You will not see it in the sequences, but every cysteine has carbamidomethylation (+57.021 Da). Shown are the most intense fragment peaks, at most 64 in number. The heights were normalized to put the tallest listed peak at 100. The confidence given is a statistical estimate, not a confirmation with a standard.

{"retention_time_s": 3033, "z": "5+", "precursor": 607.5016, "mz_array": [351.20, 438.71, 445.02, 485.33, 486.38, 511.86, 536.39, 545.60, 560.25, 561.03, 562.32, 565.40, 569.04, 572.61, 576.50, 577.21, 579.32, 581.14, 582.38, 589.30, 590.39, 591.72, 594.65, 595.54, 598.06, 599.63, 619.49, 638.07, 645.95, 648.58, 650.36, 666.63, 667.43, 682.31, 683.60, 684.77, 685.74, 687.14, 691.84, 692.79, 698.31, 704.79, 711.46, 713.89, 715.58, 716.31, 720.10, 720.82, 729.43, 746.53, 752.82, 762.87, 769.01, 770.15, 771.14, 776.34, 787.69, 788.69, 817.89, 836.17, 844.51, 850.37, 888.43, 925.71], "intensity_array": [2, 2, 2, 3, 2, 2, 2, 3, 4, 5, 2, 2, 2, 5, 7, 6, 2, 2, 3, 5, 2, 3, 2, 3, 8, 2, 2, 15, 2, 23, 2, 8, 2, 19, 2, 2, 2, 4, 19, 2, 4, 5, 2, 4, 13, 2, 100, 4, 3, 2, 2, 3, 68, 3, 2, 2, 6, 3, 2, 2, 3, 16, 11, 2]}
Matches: not identified

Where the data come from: Derived from Bacillus subtilis subsp. subtilis str. 168. Sample conditions: strain: 168 trp+; material: cells (intracellular proteins); extract: Arg-C digest; method: LTQ Orbitrap Elite, CID. The spectra were recorded with CID fragmentation. Expect fragment mass errors of up to 0.5 m/z.